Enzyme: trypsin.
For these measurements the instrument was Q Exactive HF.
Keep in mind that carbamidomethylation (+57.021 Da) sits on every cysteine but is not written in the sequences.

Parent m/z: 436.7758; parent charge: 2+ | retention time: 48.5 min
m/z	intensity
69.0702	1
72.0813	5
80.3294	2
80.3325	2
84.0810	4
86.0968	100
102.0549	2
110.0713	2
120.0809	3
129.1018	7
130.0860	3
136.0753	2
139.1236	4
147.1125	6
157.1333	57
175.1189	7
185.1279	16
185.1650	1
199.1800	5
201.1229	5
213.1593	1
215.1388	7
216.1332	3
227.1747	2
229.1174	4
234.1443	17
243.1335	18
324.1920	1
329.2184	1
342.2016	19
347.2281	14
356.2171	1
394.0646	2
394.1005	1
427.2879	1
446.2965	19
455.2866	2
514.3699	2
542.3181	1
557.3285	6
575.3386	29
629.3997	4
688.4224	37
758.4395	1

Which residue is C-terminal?
Lysine (K)

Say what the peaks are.
- 147.1125: y1 +K
- 234.1443: y2 +S
- 347.2281: y3 +L
- 446.2965: y4 +V
- 575.3386: y5 +E
- 688.4224: y6 +I
- 185.1279: b2 +AL
- 129.1018: y1-H2O
- 130.0860: y1-NH3
- 216.1332: y2-H2O
- 329.2184: y3-H2O
- 215.1388: y4-NH3²⁺
- 557.3285: y5-H2O
- 157.1333: a2
- 185.1650: int. VL-CO
- 199.1800: int. LI-CO
- 201.1229: int. LS
- 213.1593: int. VL
- 227.1747: int. LI
- 229.1174: int. EV
- 243.1335: int. IE
- 324.1920: int. IEV-H2O
- 342.2016: int. IEV
- 356.2171: int. LIE
- 455.2866: int. LIEV
- 72.0813: immonium V
- 84.0810: immonium K-NH3
- 86.0968: immonium L/I
- 102.0549: immonium E

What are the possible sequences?
* ALIEVLSK (99%)

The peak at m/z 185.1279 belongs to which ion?
m/z 185.1279 = b2; the first 2 residues (AL), charge 1+.

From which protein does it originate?
Probable hydroxyacylglutathione hydrolase (Q26547), residues 140 to 147 (shared; other genes: 1).